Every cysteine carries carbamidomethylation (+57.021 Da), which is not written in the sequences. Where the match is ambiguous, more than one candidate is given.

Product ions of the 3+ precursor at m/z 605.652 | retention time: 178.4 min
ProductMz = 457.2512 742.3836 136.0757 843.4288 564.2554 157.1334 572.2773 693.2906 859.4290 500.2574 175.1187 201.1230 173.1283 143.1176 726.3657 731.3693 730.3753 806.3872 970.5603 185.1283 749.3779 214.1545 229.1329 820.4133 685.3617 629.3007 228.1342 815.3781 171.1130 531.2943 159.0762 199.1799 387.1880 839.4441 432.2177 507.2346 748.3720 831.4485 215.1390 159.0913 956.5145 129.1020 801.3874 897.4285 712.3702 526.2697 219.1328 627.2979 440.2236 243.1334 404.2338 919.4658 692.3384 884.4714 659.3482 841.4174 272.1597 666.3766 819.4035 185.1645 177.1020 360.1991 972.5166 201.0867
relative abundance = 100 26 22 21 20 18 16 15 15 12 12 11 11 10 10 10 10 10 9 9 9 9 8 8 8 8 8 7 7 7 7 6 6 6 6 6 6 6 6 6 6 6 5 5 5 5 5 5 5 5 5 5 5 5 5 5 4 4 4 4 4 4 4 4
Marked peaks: 175.1187 is y1+; 360.1991 is y3+; 457.2512 is y4+; 572.2773 is y5+; 685.3617 is y6+; 742.3836 is y7+; 843.4288 is y8+; 956.5145 is y9+; 228.1342 is b3+; 531.2943 is b6+; 659.3482 is b7+; 859.4290 is b9+; 972.5166 is b10+; 440.2236 is y4-NH3+; 712.3702 is b8-H2O+; 841.4174 is b9-H2O+; 143.1176 is internal GL-CO; 159.0762 is internal TG; 171.1130 is internal GL; 201.0867 is internal AE; 215.1390 is internal IT; 243.1334 is internal EI; 272.1597 is internal ITG; 387.1880 is internal TGLD
Peptide: AGVGFVQAEITGLDPGQR
Chance of being right: 99%
PTMs: none
Formula: C79H127N23O26
Share of listed intensity explained: 47%
Bond coverage: 11 of 17
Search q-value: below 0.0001
Precursor neutral mass: 1813.934 Da
Residues the ladder does not order: A1-V3, G4-V6, A8-E9, G16-Q17

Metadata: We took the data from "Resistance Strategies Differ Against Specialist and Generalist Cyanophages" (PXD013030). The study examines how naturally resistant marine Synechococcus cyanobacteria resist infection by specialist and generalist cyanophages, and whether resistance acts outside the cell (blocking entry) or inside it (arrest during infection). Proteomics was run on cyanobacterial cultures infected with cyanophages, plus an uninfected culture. Conditions of this sample: organism: Synechococcus; treatment: cyanophage infection. Protease: trypsin. Spectra were recorded on Q Exactive using HCD fragmentation.